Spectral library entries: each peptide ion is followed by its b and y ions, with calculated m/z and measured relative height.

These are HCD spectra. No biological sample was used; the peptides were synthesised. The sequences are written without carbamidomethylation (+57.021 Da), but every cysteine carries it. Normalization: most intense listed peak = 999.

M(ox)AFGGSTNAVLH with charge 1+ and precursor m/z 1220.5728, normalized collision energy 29
156.077 474 y1
219.080 119 b2
269.161 648 y2
366.148 150 b3
368.229 368 y3
439.266 339 y4
480.191 231 b5
553.309 428 y5
654.357 344 y6
741.389 245 y7
782.314 129 b8
798.410 208 y8
853.351 999 b9
855.432 501 y9
952.419 746 b10
1002.500 531 y10
1065.503 486 b11
1073.537 264 y11

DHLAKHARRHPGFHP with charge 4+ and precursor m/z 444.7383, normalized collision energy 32
116.071 999 y1
253.093 568 b2
277.640 23 y5^2
366.177 88 b3
387.206 17 b7^2
447.246 36 y11^3
457.219 23 y4
465.257 25 b8^2
470.925 121 y12^3
508.620 250 y13^3
543.307 47 b9^2
554.294 207 b14^3
554.306 207 y14^3
688.874 26 b12^2
762.408 82 b13^2
762.426 82 y13^2

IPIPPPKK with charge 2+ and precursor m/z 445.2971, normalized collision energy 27
147.113 49 y1
211.144 497 b2
275.208 3 y2
283.687 188 y5^2
324.228 125 b3
340.229 27 y6^2
372.261 25 y3
388.755 407 y7^2
421.281 16 b4
469.313 93 y4
518.334 4 b5
566.366 999 y5
615.386 3 b6
679.450 154 y6
743.481 20 b7
776.503 102 y7

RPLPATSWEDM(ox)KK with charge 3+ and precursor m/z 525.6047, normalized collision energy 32
147.113 95 y1
211.625 46 y3^2
232.653 183 b4^2
254.161 175 b2
268.171 41 b5^2
269.139 35 y4^2
275.208 87 y2
318.695 88 b6^2
333.660 38 y5^2
362.211 13 b7^2
367.245 825 b3
422.243 175 y3
426.700 306 y6^2
455.251 24 b8^2
464.298 11 b4
470.216 322 y7^2
520.740 137 y8^2
535.335 999 b5
537.270 350 y4
604.784 63 y10^2
636.383 481 b6
666.313 764 y5
709.853 11 y12^2
714.851 17 b12^2
723.415 747 b7
852.392 455 y6
909.494 129 b8
939.424 341 y7
1038.537 13 b9
1040.472 91 y8
1111.509 27 y9
1153.564 41 b10
1208.562 13 y10

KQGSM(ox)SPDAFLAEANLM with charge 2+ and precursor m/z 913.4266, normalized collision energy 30
150.058 138 y1
263.142 472 y2
377.185 125 y3
448.222 212 y4
459.703 103 b9^2
533.237 447 b10^2
548.250 169 b5
577.265 87 y5
589.779 627 b11^2
625.298 739 b12^2
635.282 392 b6
648.302 46 y6
689.819 660 b13^2
725.338 333 b14^2
782.359 341 b15^2
838.901 999 b16^2
847.361 190 b8
918.399 355 b9
1065.467 832 b10
1178.551 787 b11
1249.588 435 b12
1378.631 169 b13
1449.668 92 b14

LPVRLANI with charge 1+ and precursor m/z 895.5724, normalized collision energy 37
211.144 195 b2
246.145 26 y2
310.213 67 b3
466.314 310 b4
579.398 25 b5
586.367 46 y5
650.435 63 b6
685.436 24 y6
764.478 120 b7
782.488 999 y7

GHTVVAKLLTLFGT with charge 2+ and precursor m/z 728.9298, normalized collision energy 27
120.066 32 y1
177.087 69 y2
195.088 999 b2
296.135 492 b3
324.155 257 y3
395.204 252 b4
403.748 19 b8^2
437.239 71 y4
460.290 42 b9^2
494.272 263 b5
510.814 134 b10^2
531.832 9 y10^2
538.287 114 y5
565.309 206 b6
567.356 244 b11^2
631.890 271 y12^2
640.890 349 b12^2
651.371 58 y6
669.401 161 b13^2
693.404 66 b7
700.419 23 y13^2
764.455 21 y7
806.488 100 b8
892.550 71 y8
919.572 214 b9
963.587 179 y9
1020.620 102 b10
1062.656 201 y10
1133.704 195 b11
1161.724 175 y11
1262.772 218 y12
1280.772 33 b12

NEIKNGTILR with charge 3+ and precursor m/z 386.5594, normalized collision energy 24
144.605 11 y2^2
175.119 171 y1
201.147 116 y3^2
243.140 4 b4^2
244.093 225 b2
251.671 46 y4^2
280.182 7 y5^2
288.203 999 y2
357.177 42 b3
401.251 285 y7^2
457.793 718 y8^2
485.272 8 b4
502.335 117 y4
522.314 134 y9^2
559.356 222 y5
599.315 9 b5
673.399 720 y6
757.384 24 b7
801.494 56 y7

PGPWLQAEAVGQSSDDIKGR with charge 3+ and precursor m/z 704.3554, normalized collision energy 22
155.081 171 b2
232.140 163 y2
237.163 167 y4^2
294.677 139 y5^2
360.235 114 y3
395.706 117 y7^2
438.214 208 b4
439.222 375 y8^2
473.319 120 y4
503.252 168 y9^2
531.762 576 y10^2
551.298 612 b5
581.297 175 y11^2
616.815 412 y12^2
679.356 341 b6
681.336 314 y13^2
716.855 515 y14^2
750.393 193 b7
780.884 999 y15^2
790.405 299 y7
837.426 485 y16^2
877.437 521 y8
879.436 281 b8
930.466 135 y17^2
950.473 417 b9
1049.542 309 b10
1062.517 400 y10
1106.563 121 b11
1232.623 118 y12

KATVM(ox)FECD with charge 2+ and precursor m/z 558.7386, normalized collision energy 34
134.045 325 y1
200.139 80 b2
274.149 158 b5^2
294.075 999 y2
301.187 79 b3
347.683 19 b6^2
400.255 180 b4
412.205 31 b7^2
423.118 36 y3
547.291 299 b5
570.186 27 y4
694.359 195 b6
717.222 14 y5
823.402 253 b7
983.432 25 b8

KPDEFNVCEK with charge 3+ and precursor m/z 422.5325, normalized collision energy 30
147.113 409 y1
226.155 188 b2
268.131 45 y4^2
276.155 185 y2
309.150 72 b5^2
341.182 184 b3
436.186 999 y3
470.225 676 b4
535.254 463 y4
617.293 304 b5
649.297 236 y5
731.336 295 b6
830.404 38 b7

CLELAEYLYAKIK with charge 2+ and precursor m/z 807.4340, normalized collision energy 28
147.113 141 y1
260.197 131 y2
274.122 612 b2
388.292 122 y3
403.165 999 b3
459.329 180 y4
516.249 235 b4
587.286 152 b5
606.355 16 y10^2
622.392 215 y5
670.877 153 y11^2
716.328 112 b6
727.419 57 y12^2
735.476 161 y6
879.392 78 b7
898.540 359 y7
992.476 85 b8
1027.582 480 y8
1098.619 812 y9
1155.539 24 b9
1211.703 492 y10
1226.576 48 b10
1340.746 528 y11
1467.755 50 b12

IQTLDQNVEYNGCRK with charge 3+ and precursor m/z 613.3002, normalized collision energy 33
147.113 52 y1
242.150 613 b2
303.214 54 y2
317.658 26 y5^2
343.198 134 b3
399.190 113 y6^2
463.245 40 y3
463.711 59 y7^2
513.245 46 y8^2
520.266 220 y4
570.267 189 y9^2
634.296 635 y10^2
634.309 635 y5
691.810 478 y11^2
748.352 282 y12^2
797.372 597 y6
798.875 999 y13^2
846.394 65 b14^2
862.905 117 y14^2
926.415 775 y7
1025.483 237 y8
1139.526 269 y9
1267.585 76 y10
1382.612 161 y11